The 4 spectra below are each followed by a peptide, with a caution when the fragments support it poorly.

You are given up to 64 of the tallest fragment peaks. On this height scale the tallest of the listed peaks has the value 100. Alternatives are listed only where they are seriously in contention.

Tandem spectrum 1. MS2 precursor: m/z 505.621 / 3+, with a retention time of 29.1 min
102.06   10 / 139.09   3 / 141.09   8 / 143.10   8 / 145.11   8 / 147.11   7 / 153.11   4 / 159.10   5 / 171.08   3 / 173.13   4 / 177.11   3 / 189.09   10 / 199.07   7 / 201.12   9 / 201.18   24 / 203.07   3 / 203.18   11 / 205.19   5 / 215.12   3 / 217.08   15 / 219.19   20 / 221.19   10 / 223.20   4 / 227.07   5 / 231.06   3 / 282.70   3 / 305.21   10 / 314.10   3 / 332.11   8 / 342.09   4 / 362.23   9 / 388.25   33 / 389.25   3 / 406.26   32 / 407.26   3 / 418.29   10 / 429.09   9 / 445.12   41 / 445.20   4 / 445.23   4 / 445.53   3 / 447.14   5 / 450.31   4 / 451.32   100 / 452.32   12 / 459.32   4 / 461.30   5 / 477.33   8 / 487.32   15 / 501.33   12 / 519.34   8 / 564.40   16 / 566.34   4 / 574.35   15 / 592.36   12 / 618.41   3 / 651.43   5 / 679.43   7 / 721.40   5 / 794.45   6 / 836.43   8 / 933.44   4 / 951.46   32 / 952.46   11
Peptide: (itraq8)-TVSEDDLK(itraq8)
Confidence: 0.90
Next best: none
Intensity explained: 43%
Bond coverage: 6 of 7
Order taken from the database: V2-S3
Fragment ions:
y1 451.32
b6 951.46
b1 406.26
y2 564.40
b3-H2O 574.35
b2-H2O 487.32
y1+i 452.32
b3 592.36
b6+i 952.46
a2 477.33
b5 836.43
y3 679.43
y4 794.45
b4 721.40
b6-H2O 933.44
y2²⁺ 282.70
b1+i 407.26

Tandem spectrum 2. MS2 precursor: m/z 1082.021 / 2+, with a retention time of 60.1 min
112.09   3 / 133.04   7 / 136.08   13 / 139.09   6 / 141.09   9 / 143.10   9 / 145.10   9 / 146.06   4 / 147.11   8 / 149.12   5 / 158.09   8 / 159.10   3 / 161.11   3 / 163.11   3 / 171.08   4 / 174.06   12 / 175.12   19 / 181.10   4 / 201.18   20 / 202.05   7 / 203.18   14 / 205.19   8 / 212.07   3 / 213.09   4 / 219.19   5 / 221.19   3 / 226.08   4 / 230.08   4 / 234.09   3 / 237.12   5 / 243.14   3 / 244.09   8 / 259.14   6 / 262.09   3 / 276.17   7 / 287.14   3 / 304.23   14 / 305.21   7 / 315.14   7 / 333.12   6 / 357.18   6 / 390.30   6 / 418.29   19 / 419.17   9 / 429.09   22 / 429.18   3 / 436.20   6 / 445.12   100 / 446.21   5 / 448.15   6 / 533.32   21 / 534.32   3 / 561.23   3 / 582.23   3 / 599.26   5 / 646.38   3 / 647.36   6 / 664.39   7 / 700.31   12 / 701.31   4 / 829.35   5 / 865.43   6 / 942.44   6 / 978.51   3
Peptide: (itraq8)-TQNIM(ox)YDMISDLNER
Confidence: 0.35
Next best: (itraq8)-TQNIMYDM(ox)ISDLNER (confidence 0.10)
Fragment ions under the best match:
y1 175.12
y3 418.29
y2 304.23
imm Y 136.08
y1-NH3 158.09
y2-NH3 287.14
y5 646.38

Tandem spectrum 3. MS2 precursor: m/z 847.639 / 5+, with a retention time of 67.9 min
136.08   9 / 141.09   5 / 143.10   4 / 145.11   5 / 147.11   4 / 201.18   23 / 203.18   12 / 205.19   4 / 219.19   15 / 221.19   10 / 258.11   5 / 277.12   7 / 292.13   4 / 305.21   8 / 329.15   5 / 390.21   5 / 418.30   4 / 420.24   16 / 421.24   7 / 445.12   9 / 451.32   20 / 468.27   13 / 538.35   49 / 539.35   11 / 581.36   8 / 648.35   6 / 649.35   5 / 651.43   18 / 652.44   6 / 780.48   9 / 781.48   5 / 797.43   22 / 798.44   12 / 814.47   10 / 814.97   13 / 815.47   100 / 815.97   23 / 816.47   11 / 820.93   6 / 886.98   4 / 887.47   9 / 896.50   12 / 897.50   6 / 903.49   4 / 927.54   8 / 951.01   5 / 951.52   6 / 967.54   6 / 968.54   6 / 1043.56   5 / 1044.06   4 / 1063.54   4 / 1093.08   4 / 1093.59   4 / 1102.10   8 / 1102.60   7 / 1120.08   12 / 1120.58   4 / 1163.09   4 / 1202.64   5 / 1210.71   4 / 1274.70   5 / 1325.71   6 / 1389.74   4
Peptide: (itraq8)-SFNPFFPLLGC(cam)FTTPGVQLWAVWAMQHVC(cam)SK(itraq8)
Confidence: 0.85
Next best: none
Intensity explained: 20%
Bond coverage: 5 of 30
Order taken from the database: S1-C11, F12-P15, G16-H27, V28-C29
Fragment ions:
y2 538.35
y4 797.43
y1 451.32
y4+i 798.44
y4-NH3 780.48
y16²⁺ 1102.60
y20²⁺ 1325.71
y4-NH3+i 781.48

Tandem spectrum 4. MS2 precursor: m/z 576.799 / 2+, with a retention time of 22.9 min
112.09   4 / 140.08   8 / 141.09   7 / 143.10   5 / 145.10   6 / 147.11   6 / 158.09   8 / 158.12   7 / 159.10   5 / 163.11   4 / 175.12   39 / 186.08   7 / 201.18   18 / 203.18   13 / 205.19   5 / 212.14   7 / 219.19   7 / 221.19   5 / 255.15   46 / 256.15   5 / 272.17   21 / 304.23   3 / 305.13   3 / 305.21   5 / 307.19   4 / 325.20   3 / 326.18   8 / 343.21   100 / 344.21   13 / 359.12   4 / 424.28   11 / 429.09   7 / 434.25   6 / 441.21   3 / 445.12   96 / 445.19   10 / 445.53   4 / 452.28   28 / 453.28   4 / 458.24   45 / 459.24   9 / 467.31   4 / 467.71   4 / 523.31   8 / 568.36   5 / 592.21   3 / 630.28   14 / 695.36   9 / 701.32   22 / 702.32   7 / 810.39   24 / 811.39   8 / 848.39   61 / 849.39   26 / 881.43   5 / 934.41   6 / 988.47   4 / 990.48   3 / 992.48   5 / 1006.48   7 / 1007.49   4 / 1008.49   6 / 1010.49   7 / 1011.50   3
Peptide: (itraq8)-M(ox)ATAPGER
Confidence: 0.40
Next best: none
Fragment ions:
y3-H2O 343.21
y4 458.24
y1 175.12
b1 452.28
y7 701.32
y6 630.28
a1 424.28
y4+i 459.24
b4 695.36
y1-NH3 158.09
b2 523.31
y7+i 702.32
b1+i 453.28
y4-NH3 441.21
y2 304.23

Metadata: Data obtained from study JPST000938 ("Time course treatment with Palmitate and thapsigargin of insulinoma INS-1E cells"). Source organism: Rattus rattus. Digestion of the proteins employed trypsin. The measurements used LTQ Orbitrap Velos as the mass spectrometer and HCD for fragmentation. Fragment m/z values are accurate only to about 0.5.